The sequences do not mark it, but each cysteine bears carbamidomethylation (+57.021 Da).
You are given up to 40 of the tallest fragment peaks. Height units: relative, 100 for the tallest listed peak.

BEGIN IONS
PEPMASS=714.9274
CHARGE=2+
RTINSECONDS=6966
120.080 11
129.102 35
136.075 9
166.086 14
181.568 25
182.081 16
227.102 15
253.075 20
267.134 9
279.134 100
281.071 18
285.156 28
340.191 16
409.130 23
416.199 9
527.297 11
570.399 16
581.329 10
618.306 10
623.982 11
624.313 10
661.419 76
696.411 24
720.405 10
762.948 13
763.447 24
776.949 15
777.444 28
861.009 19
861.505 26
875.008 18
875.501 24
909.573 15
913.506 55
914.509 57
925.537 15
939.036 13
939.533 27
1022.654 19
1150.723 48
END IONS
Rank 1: KSKLLPELLQPY
Conf.: 90%
Precursor error: +1.0 ppm; Explained intensity: 25%; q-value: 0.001; Species: Homo sapiens; Precursor neutral mass: 1427.840 Da
Peak labels: imm(Y) 136.075 | y1 182.081 | y2 279.134 | b5 570.399 | internal-PELLQ 581.329 | b8 909.573 | b9 1022.654 | b10 1150.723

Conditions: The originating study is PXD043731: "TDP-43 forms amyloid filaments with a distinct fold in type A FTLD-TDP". The specimen is from Homo sapiens. Proteins were digested with chymotrypsin. Acquired on Orbitrap Eclipse with HCD.